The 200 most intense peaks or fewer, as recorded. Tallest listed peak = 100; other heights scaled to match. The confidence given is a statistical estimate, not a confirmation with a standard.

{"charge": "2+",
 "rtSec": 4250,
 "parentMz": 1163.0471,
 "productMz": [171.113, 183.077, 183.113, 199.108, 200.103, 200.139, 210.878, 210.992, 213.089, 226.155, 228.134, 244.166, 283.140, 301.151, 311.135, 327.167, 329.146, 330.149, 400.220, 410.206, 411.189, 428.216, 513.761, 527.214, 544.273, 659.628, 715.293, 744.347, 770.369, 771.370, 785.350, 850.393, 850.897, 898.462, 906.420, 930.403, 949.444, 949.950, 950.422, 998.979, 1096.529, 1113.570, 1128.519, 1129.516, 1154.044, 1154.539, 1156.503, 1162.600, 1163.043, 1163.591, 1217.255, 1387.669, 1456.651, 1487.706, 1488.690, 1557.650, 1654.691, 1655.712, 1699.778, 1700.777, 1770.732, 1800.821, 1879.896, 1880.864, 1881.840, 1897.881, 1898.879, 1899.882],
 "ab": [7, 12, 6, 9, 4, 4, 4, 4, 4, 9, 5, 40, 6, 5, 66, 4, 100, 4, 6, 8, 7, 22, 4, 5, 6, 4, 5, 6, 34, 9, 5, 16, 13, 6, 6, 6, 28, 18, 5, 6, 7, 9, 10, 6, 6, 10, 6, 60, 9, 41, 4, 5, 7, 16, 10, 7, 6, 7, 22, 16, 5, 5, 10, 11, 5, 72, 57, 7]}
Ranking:
1) EAQVPTPDTGTDQSKPENGEPK	strong, 90%
Formula: C96H153N27O40 | Theoretical neutral mass: 2324.0768 Da | Bond coverage: 9 of 21 | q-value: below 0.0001 | Protein: Scm polycomb group protein like 2 (Scml2, B1AVB3) | Protein positions: 850-871 | Species: Mus musculus
Matched peaks: 171.113: int PT-CO, 183.077: b2-H2O, 199.108: int PT, 200.103: int AQ, 200.139: int QV-CO, 213.089: int PD, 226.155: y2-H2O, 228.134: int QV, 244.166: y2, 301.151: a3, 311.135: b3-H2O, 329.146: b3, 330.149: b3 13C, 400.220: a4, 410.206: b4-H2O, 411.189: b4-NH3, 428.216: b4, 527.214: int PENGE, 544.273: y5, 744.347: y14 2+, 770.369: y7, 771.370: y7 13C, 850.393: y16 2+, 850.897: y16 2+ 13C, 898.462: y8, 949.444: y18 2+, 949.950: y18 2+ 13C, 998.979: y19 2+, 1096.529: y10-NH3, 1154.044: precursor-H2O 2+, 1154.539: precursor-NH3 2+, 1163.043: precursor 2+, 1487.706: y14, 1699.778: y16, 1700.777: y16 13C, 1800.821: y17, 1880.864: y18-NH3, 1897.881: y18, 1898.879: y18 13C, 1899.882: y18 13C2

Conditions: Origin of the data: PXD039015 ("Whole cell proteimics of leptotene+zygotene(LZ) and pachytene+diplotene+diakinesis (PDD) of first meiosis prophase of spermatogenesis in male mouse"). Sample species: Mus musculus. The protease used was trypsin. Precursors were fragmented using HCD; instrument: Q Exactive Plus.